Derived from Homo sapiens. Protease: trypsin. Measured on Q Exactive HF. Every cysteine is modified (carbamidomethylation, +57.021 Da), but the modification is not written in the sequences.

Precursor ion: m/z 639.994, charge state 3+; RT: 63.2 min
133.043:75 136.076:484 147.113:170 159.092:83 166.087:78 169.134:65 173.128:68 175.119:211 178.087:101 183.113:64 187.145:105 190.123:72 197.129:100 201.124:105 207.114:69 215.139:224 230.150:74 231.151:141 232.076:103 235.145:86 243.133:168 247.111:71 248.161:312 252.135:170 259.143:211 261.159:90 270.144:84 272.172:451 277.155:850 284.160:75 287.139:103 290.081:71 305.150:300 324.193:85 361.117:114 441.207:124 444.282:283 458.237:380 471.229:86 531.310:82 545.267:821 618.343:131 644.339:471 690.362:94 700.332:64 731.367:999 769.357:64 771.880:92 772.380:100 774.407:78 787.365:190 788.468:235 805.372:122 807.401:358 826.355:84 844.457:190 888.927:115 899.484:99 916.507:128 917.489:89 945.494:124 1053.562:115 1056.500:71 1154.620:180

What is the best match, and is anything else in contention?
EIVM(+15.99)TQSPATLSVSPGER, 0.99

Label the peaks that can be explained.
y1 at 175.119, y4 at 458.237, y5 at 545.267, y6 at 644.339, y7 at 731.367, y8 at 844.457, y9 at 945.494, b2 at 243.133, b7 at 805.372, y2-NH3 at 287.139, y4-NH3 at 441.207, b3-H2O at 324.193, b4-H2O at 471.229, b6-H2O at 700.332, b7-H2O at 787.365, b10-H2O at 1056.500, a2 at 215.139, int(PAT-H2O) at 252.135, int(PAT) at 270.144, int(VSP) at 284.160

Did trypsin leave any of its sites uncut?
No missed cleavages.

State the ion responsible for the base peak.
The ion at m/z 731.367 is y7, corresponding to the last 7 residues (SVSPGER), charge 1+.